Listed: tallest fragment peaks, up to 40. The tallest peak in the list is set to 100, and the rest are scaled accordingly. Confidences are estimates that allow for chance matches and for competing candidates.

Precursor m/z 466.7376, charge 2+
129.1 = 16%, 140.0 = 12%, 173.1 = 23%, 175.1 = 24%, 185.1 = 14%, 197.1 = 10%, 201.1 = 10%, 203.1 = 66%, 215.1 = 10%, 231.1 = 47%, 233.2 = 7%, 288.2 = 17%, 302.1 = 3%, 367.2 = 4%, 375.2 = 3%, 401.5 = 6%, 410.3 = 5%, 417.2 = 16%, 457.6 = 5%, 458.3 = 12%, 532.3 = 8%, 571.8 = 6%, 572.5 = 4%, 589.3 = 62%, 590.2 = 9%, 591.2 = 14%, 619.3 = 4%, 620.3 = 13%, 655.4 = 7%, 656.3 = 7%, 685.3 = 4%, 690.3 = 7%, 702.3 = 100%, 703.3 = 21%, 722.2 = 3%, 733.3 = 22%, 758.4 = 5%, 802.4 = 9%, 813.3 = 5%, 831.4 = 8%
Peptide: TELGDELR
Posterior probability: 0.99
Modified residues: none
Chemical formula: C38H65N11O16
Monoisotopic mass: 931.4611 Da
Precursor mass error: -0.5 ppm
Matched intensity: 62%
Measured neutral mass: 931.461 Da
Peak labels: 175.1 [y1], 203.1 [a2], 231.1 [b2], 288.2 [y2], 417.2 [y3], 532.3 [y4], 589.3 [y5], 590.2 [y5 13C], 685.3 [y6-NH3], 702.3 [y6], 703.3 [y6 13C], 758.4 [b7], 813.3 [y7-H2O], 831.4 [y7]

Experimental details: Proteins were digested with trypsin. Spectra from Orbitrap Fusion, fragmentation method HCD. Fragment masses are of low resolution, good to about 0.5 m/z.